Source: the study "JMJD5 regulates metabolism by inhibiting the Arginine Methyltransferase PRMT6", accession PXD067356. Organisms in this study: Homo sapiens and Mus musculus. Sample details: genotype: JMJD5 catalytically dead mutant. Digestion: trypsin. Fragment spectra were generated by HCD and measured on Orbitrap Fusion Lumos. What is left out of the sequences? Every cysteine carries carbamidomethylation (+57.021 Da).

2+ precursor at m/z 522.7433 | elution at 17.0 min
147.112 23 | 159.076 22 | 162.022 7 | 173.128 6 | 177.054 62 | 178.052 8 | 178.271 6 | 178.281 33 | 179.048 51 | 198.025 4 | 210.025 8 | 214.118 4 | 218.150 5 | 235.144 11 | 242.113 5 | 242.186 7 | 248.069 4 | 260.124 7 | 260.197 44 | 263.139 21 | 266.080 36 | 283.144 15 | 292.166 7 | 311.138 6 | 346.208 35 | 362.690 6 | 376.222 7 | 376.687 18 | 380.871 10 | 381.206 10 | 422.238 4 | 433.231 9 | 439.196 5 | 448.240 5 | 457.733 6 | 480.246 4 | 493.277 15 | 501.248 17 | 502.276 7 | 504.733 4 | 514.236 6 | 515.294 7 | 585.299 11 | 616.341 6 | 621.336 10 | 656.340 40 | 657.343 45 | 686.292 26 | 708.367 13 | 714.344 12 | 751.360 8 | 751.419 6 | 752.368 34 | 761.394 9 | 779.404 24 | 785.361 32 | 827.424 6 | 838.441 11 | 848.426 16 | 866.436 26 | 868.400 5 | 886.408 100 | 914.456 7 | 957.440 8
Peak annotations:
179.048 → y1 +C
266.080 → y2 +S
686.292 → y5 +RTY
785.361 → y6 +V
886.408 → y7 +T
957.440 → y8 +A
159.076 → b2 +SA
260.124 → b3 +T
515.294 → b5 +VR
616.341 → b6 +T
779.404 → b7 +Y
866.436 → b8 +S
248.069 → y2-H2O
868.400 → y7-H2O
242.113 → b3-H2O
761.394 → b7-H2O
848.426 → b8-H2O
838.441 → a8
Assignment: SATVRTYSC
Estimated probability: 99%
Calculated monoisotopic mass: 1043.4706 Da
Precursor error: +1.4 ppm
Intensity explained: 38%
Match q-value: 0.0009
Specificity: one end was not made by the enzyme
Residues whose order the peaks leave open: none